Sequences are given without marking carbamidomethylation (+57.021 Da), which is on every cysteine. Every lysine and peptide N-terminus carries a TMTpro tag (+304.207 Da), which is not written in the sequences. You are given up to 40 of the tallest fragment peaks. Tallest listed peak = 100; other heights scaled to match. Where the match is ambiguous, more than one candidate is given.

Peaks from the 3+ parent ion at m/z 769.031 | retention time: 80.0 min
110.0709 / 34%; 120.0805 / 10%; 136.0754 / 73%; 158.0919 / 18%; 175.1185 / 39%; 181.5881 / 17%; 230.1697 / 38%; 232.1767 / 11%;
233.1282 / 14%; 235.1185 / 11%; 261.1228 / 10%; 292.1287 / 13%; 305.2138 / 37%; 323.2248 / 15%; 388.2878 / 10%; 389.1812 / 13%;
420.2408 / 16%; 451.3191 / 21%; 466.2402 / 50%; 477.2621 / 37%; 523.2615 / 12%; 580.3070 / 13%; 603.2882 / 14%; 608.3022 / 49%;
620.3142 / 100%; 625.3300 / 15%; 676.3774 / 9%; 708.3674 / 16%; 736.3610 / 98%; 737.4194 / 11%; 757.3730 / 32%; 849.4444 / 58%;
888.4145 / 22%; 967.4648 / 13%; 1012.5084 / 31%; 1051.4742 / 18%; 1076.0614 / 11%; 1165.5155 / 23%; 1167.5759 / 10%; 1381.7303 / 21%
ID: DGMQLYQNYMHPYQGR (very high)
Mods: only the fixed ones
Formula: C95[13C]7H150N26[15N]2O29S2
Calculated mass: 2304.0740 Da
Bonds covered: 13 of 15
From protein: Growth factor receptor-bound protein 14 (Grb14, Q9JLM9)
Location: 340-355
Taxon: Mus musculus
Precursor neutral mass: 2304.071 Da
Ion assignments:
m/z 110.0709: Imm-H
m/z 136.0754: Imm-Y
m/z 158.0919: y1-NH3+
m/z 175.1185: y1+
m/z 233.1282: int PY-CO
m/z 235.1185: int HP
m/z 261.1228: int PY
m/z 292.1287: int YQ
m/z 305.2138: whole tag
m/z 389.1812: int PYQ
m/z 420.2408: b1+
m/z 477.2621: b2+
m/z 523.2615: y4+
m/z 580.3070: a3+
m/z 603.2882: y5-NH3+
m/z 608.3022: b3+
m/z 620.3142: y5+
m/z 708.3674: a4+
m/z 736.3610: b4+
m/z 757.3730: y6+
m/z 849.4444: b5+
m/z 888.4145: y7+
m/z 1012.5084: b6+
m/z 1051.4742: y8+
m/z 1165.5155: y9+

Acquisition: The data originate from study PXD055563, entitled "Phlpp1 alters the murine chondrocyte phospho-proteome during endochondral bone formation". This sample is of Mus musculus origin. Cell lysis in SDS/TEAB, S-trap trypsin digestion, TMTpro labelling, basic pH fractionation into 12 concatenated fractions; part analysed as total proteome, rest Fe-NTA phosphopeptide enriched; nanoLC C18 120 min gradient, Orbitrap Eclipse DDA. Recorded for this sample: material: chondrocytes; extract: total protein (unenriched); fraction: 05. Digestion enzyme: trypsin.